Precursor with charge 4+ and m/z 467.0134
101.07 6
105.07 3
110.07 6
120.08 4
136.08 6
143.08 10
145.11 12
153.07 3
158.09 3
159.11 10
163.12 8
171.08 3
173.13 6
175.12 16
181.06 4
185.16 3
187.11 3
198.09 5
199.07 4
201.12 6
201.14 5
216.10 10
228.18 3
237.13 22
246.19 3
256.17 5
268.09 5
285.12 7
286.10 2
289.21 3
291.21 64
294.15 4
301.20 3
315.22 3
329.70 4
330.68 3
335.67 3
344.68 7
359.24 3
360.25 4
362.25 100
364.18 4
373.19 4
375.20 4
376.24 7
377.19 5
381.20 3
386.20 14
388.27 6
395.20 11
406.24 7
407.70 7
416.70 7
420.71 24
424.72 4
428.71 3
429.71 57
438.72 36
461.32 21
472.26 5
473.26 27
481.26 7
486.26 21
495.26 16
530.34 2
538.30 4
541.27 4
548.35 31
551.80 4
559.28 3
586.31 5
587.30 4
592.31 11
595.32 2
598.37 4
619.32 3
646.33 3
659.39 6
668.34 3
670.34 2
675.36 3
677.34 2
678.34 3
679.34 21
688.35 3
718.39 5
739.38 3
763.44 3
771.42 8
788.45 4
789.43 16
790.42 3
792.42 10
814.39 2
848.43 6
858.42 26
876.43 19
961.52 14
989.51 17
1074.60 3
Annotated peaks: y1 (291.21); y2 (362.25); y3 (461.32); y4 (548.35); y6 (763.44); b3 (473.26); b3++ (237.13); b4 (587.30); b4++ (294.15); b5 (688.35); b5++ (344.68); b6++ (395.20); b7 (876.43); b7++ (438.72); b8 (989.51); b8++ (495.26); b9++ (551.80); b10++ (595.32); y4-H2O (530.34); y5-NH3 (659.39); y5-H2O++ (329.70); b5-H2O (670.34); b5-H2O++ (335.67); b6-H2O++ (386.20); b7-H2O (858.42); b7-H2O++ (429.71); b8-H2O++ (486.26); b10-H2O++ (586.31); a7 (848.43); a8 (961.52); SV-CO internal (159.11); SL-CO internal (173.13); SV internal (187.11); NT-H2O internal (198.09); SL internal (201.12); NT internal (216.10); Imm-Q (101.07); tag ion (145.11)
Top candidate: [+144.1021]-RGN[+0.9840]NTTSLLSQSVAK[+144.1021], 98%
Mods: an iTRAQ 4-plex tag on the N-terminus, deamidation on N3 and an iTRAQ 4-plex tag on K15; Precursor error: -0.7 ppm; Explained intensity: 64%; Bonds covered: 12 of 14; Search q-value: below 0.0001; From protein: Cytochrome b-c1 complex subunit 2, mitochondrial (Uqcrc2, Q9DB77); Taxon: Mus musculus; Neutral mass: 1864.024 Da

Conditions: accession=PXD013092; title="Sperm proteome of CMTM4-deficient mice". Derived from Mus musculus. Experimental condition: material: sperm; itraq mix: Cmtm4 knockout and wild type. The proteins underwent trypsin digestion. The instrument was Q Exactive.